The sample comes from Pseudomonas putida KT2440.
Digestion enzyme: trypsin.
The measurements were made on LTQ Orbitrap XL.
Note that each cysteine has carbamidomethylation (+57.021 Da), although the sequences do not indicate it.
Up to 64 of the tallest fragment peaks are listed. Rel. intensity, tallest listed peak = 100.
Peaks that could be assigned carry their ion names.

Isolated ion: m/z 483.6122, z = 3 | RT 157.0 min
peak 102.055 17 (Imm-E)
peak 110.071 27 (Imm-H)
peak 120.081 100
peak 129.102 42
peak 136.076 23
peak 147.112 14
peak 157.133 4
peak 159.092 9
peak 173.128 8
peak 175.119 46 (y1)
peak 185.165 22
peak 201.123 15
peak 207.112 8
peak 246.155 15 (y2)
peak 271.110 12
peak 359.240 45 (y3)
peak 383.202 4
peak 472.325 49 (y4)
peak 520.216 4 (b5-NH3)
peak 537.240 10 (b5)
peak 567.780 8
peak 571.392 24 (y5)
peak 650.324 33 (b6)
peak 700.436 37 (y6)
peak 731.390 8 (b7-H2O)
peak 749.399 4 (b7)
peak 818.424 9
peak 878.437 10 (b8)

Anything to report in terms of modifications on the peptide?
No, nothing to report.

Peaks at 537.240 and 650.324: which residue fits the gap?
The separation is 113.084, consistent with leucine or isoleucine (L/I) at residue mass 113.084.

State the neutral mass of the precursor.
The expression (m/z − 1.00728) × 3 evaluates to 1447.815 Da.

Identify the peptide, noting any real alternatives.
QEHAALVEVILAR (prob. 99%)

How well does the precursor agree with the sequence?
The theoretical m/z is 483.6122, which gives an error of 0.0 ppm.

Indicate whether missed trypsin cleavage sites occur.
Missed cleavages: none.

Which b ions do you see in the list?
b5, b6, b7 and b8.

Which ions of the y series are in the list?
y1, y2, y3, y4, y5 and y6.